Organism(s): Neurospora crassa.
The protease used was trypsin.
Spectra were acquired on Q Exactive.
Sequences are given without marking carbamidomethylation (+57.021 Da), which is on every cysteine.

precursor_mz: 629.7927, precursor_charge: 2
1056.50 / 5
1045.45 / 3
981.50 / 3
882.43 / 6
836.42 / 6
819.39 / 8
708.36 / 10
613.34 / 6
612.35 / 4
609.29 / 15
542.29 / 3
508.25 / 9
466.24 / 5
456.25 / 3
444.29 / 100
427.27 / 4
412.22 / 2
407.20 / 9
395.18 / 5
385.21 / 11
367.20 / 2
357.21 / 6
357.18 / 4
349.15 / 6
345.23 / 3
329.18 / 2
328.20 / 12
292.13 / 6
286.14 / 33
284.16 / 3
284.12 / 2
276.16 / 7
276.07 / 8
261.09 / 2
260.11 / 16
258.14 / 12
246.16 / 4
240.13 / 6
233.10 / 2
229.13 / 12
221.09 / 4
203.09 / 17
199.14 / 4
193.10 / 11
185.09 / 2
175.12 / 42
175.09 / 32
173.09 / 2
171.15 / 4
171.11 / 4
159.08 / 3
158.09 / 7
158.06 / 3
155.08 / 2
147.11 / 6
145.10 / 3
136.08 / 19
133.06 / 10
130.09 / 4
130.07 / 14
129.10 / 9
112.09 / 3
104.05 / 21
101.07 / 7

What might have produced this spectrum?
{"MAGYQVTTMEK": "99%"}

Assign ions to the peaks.
101.07 immonium Q, 104.05 immonium M, 129.10 y1-H2O, 130.09 y1-NH3, 136.08 immonium Y, 147.11 y1, 175.09 a2, 203.09 b2, 258.14 y2-H2O, 260.11 b3, 276.16 y2, 292.13 int. AGY, 329.18 int. QVT, 349.15 int. GYQ, 407.20 y3, 508.25 y4, 609.29 y5, 708.36 y6, 819.39 y7-NH3, 836.42 y7, 1056.50 y9

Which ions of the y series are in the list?
y1, y2, y3, y4, y5, y6, y7 and y9.